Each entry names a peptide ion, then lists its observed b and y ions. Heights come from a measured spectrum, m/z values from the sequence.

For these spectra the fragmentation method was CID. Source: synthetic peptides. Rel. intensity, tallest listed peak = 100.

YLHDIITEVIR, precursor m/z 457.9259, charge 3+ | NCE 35
175.119  55 [y1]
194.139  1 [y3++]
258.661  2 [y4++]
265.124  1 [b4++]
277.155  5 [b2]
288.203  33 [y2]
309.184  65 [y5++]
321.666  6 [b5++]
365.727  11 [y6++]
378.208  38 [b6++]
387.271  62 [y3]
422.269  5 [y7++]
428.732  34 [b7++]
479.782  9 [y8++]
493.253  20 [b8++]
516.314  55 [y4]
529.241  12 [b4]
542.787  16 [b9++]
548.311  4 [y9++]
599.329  7 [b10++]
604.854  1 [y10++]
617.362  100 [y5]
642.325  33 [b5]
730.446  2 [y6]
755.409  47 [b6]
856.456  6 [b7]
985.499  4 [b8]

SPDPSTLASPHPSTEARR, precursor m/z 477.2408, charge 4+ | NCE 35
175.119  2 [y1]
185.092  13 [b2]
201.632  16 [y3++]
300.119  28 [b3]
318.502  4 [y8+++]
350.853  11 [y9+++]
360.193  2 [y6++]
379.863  7 [y10+++]
402.257  20 [y3]
403.543  5 [y11+++]
408.720  24 [y7++]
441.237  12 [y12+++]
503.930  5 [y14+++]
525.776  41 [y9++]
531.300  2 [y4]
536.281  100 [y15+++]
545.762  6 [b11++]
569.292  31 [y10++]
574.624  35 [y16+++]
577.948  4 [b17+++]
585.251  9 [b6]
594.288  2 [b12++]
604.810  60 [y11++]
606.975  4 [y17+++]
632.347  2 [y5]
637.804  2 [b13++]
661.352  22 [y12++]
698.336  5 [b7]
711.876  17 [y13++]
752.849  8 [b15++]
755.392  12 [y14++]
769.373  3 [b8]

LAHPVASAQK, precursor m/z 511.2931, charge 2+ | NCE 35
322.187  41 [b3]
350.703  6 [y7++]
419.240  94 [b4]
433.241  2 [y4]
454.751  5 [y9++]
504.278  4 [y5]
589.346  2 [b6]
603.346  3 [y6]
700.399  100 [y7]
747.415  1 [b8]
837.458  4 [y8]
875.473  5 [b9]

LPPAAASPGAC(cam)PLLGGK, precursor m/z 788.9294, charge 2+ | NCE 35
261.156  4 [y3]
308.197  1 [b3]
374.240  3 [y4]
379.234  4 [b4]
408.226  8 [y8++]
450.271  11 [b5]
521.308  24 [b6]
584.377  12 [y6]
599.816  1 [y13++]
608.340  36 [b7]
683.861  35 [y15++]
705.393  2 [b8]
732.387  94 [y16++]
744.407  9 [y7]
762.414  2 [b9]
815.444  3 [y8]
833.452  6 [b10]
872.466  4 [y9]
969.519  100 [y10]
993.482  8 [b11]
1056.551  52 [y11]
1127.588  31 [y12]
1198.625  12 [y13]
1203.619  3 [b13]
1269.662  3 [y14]
1316.703  10 [b14]
1366.715  49 [y15]
1373.725  2 [b15]
1430.746  1 [b16]

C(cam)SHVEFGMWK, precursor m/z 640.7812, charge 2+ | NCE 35
248.070  3 [b2]
333.192  14 [y2]
385.129  16 [b3]
448.720  2 [y7++]
464.233  4 [y3]
474.689  1 [b8++]
484.197  15 [b4]
517.250  100 [y8++]
521.254  14 [y4]
560.766  6 [y9++]
567.728  2 [b9++]
613.240  36 [b5]
668.323  27 [y5]
760.308  9 [b6]
797.365  52 [y6]
817.330  6 [b7]
896.433  39 [y7]
948.370  23 [b8]
1033.492  17 [y8]
1134.450  14 [b9]

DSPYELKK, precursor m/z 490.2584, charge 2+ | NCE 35
147.113  2 [y1]
203.066  5 [b2]
275.208  1 [y2]
388.292  4 [y3]
389.229  100 [y6++]
432.745  61 [y7++]
517.334  4 [y4]
592.225  3 [b5]
680.398  6 [y5]
705.309  3 [b6]
777.451  29 [y6]

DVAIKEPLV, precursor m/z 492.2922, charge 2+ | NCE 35
215.103  34 [b2]
231.170  2 [y2]
286.140  25 [b3]
328.223  6 [y3]
328.684  2 [b6++]
377.211  3 [b7++]
385.245  12 [y7++]
399.224  23 [b4]
433.753  15 [b8++]
434.779  7 [y8++]
457.266  4 [y4]
527.319  2 [b5]
585.361  49 [y5]
656.361  7 [b6]
698.445  33 [y6]
753.414  4 [b7]
769.482  100 [y7]
866.498  30 [b8]

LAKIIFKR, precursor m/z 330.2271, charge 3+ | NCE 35
157.115  14 [b3++]
175.119  8 [y1]
185.128  11 [b2]
225.645  5 [y3++]
270.199  2 [b5++]
282.187  2 [y4++]
303.214  7 [y2]
313.223  5 [b3]
338.729  3 [y5++]
402.776  86 [y6++]
407.781  1 [b7++]
426.307  2 [b4]
438.295  100 [y7++]
450.282  12 [y3]
539.392  2 [b5]
563.366  6 [y4]
676.450  5 [y5]

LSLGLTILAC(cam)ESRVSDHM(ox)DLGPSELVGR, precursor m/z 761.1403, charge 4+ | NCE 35
331.209  1 [y3]
371.229  2 [b4]
379.214  2 [y7++]
444.293  2 [y4]
484.313  2 [b5]
573.336  1 [y5]
585.361  1 [b6]
595.298  2 [y11++]
624.307  1 [y17+++]
660.367  2 [y6]
663.827  3 [y12++]
667.336  1 [b18+++]
698.445  3 [b7]
705.678  2 [b19+++]
707.890  2 [b13++]
720.665  8 [y19+++]
721.341  1 [y13++]
743.373  4 [b20+++]
744.344  18 [y20+++]
782.039  17 [y21+++]
794.731  1 [b22+++]
814.442  8 [y8]
819.734  18 [y22+++]
823.742  1 [b23+++]
853.416  51 [y23+++]
866.756  1 [b24+++]
882.566  2 [b9]
891.111  16 [y24+++]
892.441  2 [y16++]
904.451  8 [b25+++]
910.118  54 [y25+++]
927.526  3 [y9]
935.957  2 [y17++]
937.474  2 [b26+++]
947.813  100 [y26+++]
956.481  1 [b27+++]
976.823  41 [y27+++]
1114.556  2 [b20++]
1116.013  2 [y20++]
1143.067  4 [b21++]

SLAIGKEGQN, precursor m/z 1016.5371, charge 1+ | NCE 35
442.266  10 [b5]
570.361  8 [b6]
575.278  26 [y5]
632.300  63 [y6]
699.404  68 [b7]
745.384  55 [y7]
756.425  28 [b8]
816.421  44 [y8]
884.484  100 [b9]
929.505  4 [y9]

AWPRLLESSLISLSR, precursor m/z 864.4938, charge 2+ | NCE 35
258.124  4 [b2]
262.151  1 [y2]
375.235  4 [y3]
433.748  1 [b7++]
462.267  16 [y4]
477.264  1 [b8++]
511.278  19 [b4]
575.351  12 [y5]
577.322  3 [b10++]
609.359  5 [y11++]
624.362  9 [b5]
633.864  1 [b11++]
677.380  4 [b12++]
687.409  5 [y12++]
688.435  15 [y6]
733.922  4 [b13++]
735.936  100 [y13++]
737.446  19 [b6]
775.467  21 [y7]
777.438  3 [b14++]
828.975  9 [y14++]
866.488  13 [b7]
953.520  5 [b8]
991.542  43 [y9]
1040.552  16 [b9]
1104.626  45 [y10]
1153.636  33 [b10]
1217.710  75 [y11]
1266.720  40 [b11]
1353.753  13 [b12]
1466.837  12 [b13]
1470.864  3 [y13]
1553.869  19 [b14]

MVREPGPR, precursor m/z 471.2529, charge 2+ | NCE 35
175.119  3 [y1]
231.116  2 [b2]
272.172  1 [y2]
356.198  2 [y6++]
387.217  10 [b3]
405.733  3 [y7++]
426.246  100 [y4]
516.260  67 [b4]
555.289  6 [y5]
670.334  8 [b6]
767.387  3 [b7]